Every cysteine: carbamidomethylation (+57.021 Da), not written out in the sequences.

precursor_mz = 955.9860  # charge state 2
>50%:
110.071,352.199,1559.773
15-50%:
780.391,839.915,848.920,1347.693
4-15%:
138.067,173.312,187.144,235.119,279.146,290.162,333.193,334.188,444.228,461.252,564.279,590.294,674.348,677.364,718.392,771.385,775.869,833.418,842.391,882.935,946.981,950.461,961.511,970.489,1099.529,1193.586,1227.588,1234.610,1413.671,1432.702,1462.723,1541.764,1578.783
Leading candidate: TLHPDLGTDKDKEQWK
Assignment confidence: secure
PTMs: none
Chemical formula: C84H131N23O28
Mass error: +2.1 ppm
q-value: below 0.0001
Source protein: L-lactate dehydrogenase A chain (LDHA, P00338)
Position in protein: 213-228
Species: Homo sapiens
Measured neutral mass: 1909.957 Da
Order taken from the database: T1-L2, G7-D9
What each peak is:
110.07  imm. H
187.14  a2
235.12  internal-HP
333.19  y2
334.19  b3-H2O
352.20  b3
444.23  y3-NH3
461.25  y3
564.28  b5
590.29  y4
674.35  y11^2
677.36  b6
718.39  y5
771.39  y13-H2O^2
780.39  y13^2
833.42  y6
839.92  y14-H2O^2
848.92  y14^2
882.94  b15^2
946.98  prec-H2O^2
950.46  b9
961.51  y7
1193.59  b11
1234.61  y10
1347.69  y11
1432.70  b13-H2O
1462.72  y12
1541.76  y13-H2O
1559.77  y13
1578.78  b14

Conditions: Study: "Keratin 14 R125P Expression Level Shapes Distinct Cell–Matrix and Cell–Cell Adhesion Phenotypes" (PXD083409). Species of origin: Homo sapiens. Experimental condition: material: integrin adhesion complexes from keratinocytes; time: 72 h culture; extract: DTBP-crosslinked integrin adhesion complex isolation, in-gel trypsin digestion. The peptides result from digestion with trypsin. The spectra were recorded on Q Exactive HF.